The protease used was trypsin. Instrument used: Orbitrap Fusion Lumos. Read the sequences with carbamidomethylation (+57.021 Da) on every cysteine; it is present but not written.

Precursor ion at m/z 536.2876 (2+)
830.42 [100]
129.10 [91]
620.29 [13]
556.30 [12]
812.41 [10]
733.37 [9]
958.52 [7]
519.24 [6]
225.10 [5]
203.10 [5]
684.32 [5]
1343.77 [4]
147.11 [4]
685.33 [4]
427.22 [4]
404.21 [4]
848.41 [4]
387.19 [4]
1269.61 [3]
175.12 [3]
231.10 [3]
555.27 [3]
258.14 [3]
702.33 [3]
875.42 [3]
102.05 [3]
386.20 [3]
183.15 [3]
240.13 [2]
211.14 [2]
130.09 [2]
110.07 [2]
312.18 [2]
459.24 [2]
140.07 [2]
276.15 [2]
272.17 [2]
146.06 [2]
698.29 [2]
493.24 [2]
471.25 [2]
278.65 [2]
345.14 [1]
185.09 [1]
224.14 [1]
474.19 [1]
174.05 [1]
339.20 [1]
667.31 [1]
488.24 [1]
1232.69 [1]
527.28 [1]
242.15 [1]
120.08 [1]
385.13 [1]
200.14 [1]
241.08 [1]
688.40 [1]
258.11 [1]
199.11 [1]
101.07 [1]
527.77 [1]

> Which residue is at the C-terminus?
That is lysine (K).

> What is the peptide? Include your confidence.
[Acetyl]-AKPLTDQEK, near certain, 99%

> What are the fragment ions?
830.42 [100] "y7"
129.10 [91] "y1-H2O"
620.29 [13] "y5"
556.30 [12] "unknown"
812.41 [10] "y7-H2O"
733.37 [9] "y6"
958.52 [7] "y8"
519.24 [6] "y4"
225.10 [5] "unknown"
203.10 [5] "unknown"
684.32 [5] "internal PLTDQE"
1343.77 [4] "unknown"
147.11 [4] "y1"
685.33 [4] "unknown"
427.22 [4] "internal PLTD"
404.21 [4] "y3"
848.41 [4] "unknown"
387.19 [4] "y3-NH3"
1269.61 [3] "unknown"
175.12 [3] "unknown"
231.10 [3] "unknown"
555.27 [3] "internal PLTDQ"
258.14 [3] "y2-H2O"
702.33 [3] "unknown"
875.42 [3] "unknown"
102.05 [3] "E immonium"
386.20 [3] "y3-H2O"
183.15 [3] "internal PL-CO"
240.13 [2] "unknown"
211.14 [2] "internal PL"
130.09 [2] "y1-NH3"
110.07 [2] "unknown"
312.18 [2] "unknown"
459.24 [2] "unknown"
140.07 [2] "unknown"
276.15 [2] "y2"
272.17 [2] "unknown"
146.06 [2] "unknown"
698.29 [2] "unknown"
493.24 [2] "unknown"
471.25 [2] "y8-NH3²⁺"
278.65 [2] "unknown"
345.14 [1] "unknown"
185.09 [1] "unknown"
224.14 [1] "b2-H2O"
474.19 [1] "unknown"
174.05 [1] "unknown"
339.20 [1] "b3"
667.31 [1] "unknown"
488.24 [1] "unknown"
1232.69 [1] "unknown"
527.28 [1] "p-H2O²⁺"
242.15 [1] "b2"
120.08 [1] "unknown"
385.13 [1] "unknown"
200.14 [1] "unknown"
241.08 [1] "unknown"
688.40 [1] "unknown"
258.11 [1] "internal QE"
199.11 [1] "unknown"
101.07 [1] "Q immonium"
527.77 [1] "p-NH3²⁺"

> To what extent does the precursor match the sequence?
Compared with the calculated m/z (536.2877), the error amounts to -0.1 ppm.